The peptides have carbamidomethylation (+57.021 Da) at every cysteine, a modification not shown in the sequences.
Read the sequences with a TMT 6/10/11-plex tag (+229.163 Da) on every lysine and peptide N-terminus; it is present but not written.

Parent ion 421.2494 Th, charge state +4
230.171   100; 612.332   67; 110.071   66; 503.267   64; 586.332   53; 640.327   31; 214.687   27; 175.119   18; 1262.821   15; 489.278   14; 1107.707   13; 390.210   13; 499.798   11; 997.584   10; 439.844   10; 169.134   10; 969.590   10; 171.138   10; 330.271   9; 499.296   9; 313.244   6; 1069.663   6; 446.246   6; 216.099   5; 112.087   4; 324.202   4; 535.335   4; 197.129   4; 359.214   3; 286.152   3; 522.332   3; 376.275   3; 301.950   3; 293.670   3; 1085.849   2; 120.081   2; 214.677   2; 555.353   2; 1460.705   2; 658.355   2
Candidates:
* ESGHKVPVSQR (99%)
Calculated monoisotopic mass: 1680.9677 Da
Matched intensity: 78%
Source protein: Proline/serine-rich coiled-coil protein 1 (PSRC1, Q6PGN9)
Protein's organism: Homo sapiens
Precursor neutral mass: 1680.968 Da
Matched peaks:
- Imm-H, 110.071
- Imm-R-17, 112.087
- int. VP-28, 169.134
- y1, 175.119
- int. VP, 197.129
- int. SQ, 216.099
- tag ion, 230.171
- y2-17, 286.152
- y5(2+), 293.670
- b1, 359.214
- y3, 390.210
- b2, 446.246
- y4, 489.278
- b5(2+), 499.296
- b3, 503.267
- y5, 586.332
- a4, 612.332
- b4, 640.327
- a5, 969.590
- b5, 997.584

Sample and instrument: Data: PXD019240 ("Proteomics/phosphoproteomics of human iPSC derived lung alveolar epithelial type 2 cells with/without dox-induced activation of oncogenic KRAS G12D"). Sample source (organism): Homo sapiens. The sample: strain: iPSC line with NKX2-1 GFP and SFTPC tdTomato reporters; material: iPSC-derived alveolar epithelial type 2 cells; genotype: doxycycline-inducible KRAS G12D in AAVS1; extract: whole proteome; tmt mix: doxycycline vs vehicle. The proteins had been digested by trypsin. The mass spectrometer was Q Exactive HF-X. Fragment m/z values are singly charged equivalents where a charge could be assigned, and as recorded otherwise.